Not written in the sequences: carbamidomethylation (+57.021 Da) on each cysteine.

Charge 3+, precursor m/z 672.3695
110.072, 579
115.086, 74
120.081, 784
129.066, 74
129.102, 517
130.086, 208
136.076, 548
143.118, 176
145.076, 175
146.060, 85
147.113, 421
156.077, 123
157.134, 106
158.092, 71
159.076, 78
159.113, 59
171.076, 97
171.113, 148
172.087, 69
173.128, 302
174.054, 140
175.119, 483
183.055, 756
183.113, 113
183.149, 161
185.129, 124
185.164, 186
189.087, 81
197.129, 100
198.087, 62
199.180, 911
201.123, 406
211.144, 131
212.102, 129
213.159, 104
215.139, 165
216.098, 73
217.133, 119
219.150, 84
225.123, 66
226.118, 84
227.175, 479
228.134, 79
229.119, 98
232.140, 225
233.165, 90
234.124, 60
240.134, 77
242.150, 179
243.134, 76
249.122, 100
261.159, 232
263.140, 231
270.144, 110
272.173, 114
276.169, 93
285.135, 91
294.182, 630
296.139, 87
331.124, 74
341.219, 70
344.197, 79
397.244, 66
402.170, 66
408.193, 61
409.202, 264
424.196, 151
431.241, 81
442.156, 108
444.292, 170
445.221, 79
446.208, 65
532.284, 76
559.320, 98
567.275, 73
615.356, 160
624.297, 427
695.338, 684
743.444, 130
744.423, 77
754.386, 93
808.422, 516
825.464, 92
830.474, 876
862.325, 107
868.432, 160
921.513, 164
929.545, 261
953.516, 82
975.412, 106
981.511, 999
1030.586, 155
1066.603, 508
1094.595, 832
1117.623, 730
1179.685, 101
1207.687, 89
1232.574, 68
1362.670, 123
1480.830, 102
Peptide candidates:
1) ISADRPNVAGLILAGSADFK, confident, 99%
PTMs: none
Chemical formula: C89H147N25O28
Monoisotopic mass: 2014.0847 Da
Explained intensity: 42%
Bonds covered: 11 of 19
Cleavage: one end was not made by the enzyme
Explained peaks: 120.08: imm. F | 129.10: y1-H2O | 130.09: y1-NH3 | 147.11: y1 | 173.13: a2 | 183.11: b2-H2O | 198.09: AGS-H2O internal | 201.12: b2 | 216.10: AGS internal | 228.13: VAG internal | 242.15: AGL internal | 263.14: b5-H2O++ | 276.17: y2-H2O | 294.18: y2 | 331.12: GSAD internal | 341.22: VAGL internal | 409.20: y3 | 567.28: y5 | 624.30: y6 | 695.34: y7 | 754.39: b7 | 808.42: y8 | 921.51: y9 | 953.52: a10 | 981.51: b10 | 1066.60: a11 | 1094.60: b11 | 1179.69: a12 | 1207.69: b12

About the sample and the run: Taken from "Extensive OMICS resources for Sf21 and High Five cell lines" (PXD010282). Species in the dataset: Spodoptera frugiperda and Trichoplusia ni. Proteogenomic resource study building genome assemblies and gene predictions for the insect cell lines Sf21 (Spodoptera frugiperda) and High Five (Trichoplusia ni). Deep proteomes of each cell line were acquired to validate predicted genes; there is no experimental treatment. Experimental condition: strain: Sf21; material: cells; extract: tryptic peptides, high pH reversed-phase prefractionated; method: MaxQuant Andromeda peak list, HCD FTMS. Peptides were produced with trypsin as the protease. Fragments with a clear isotope pattern were recalculated as singly charged ions.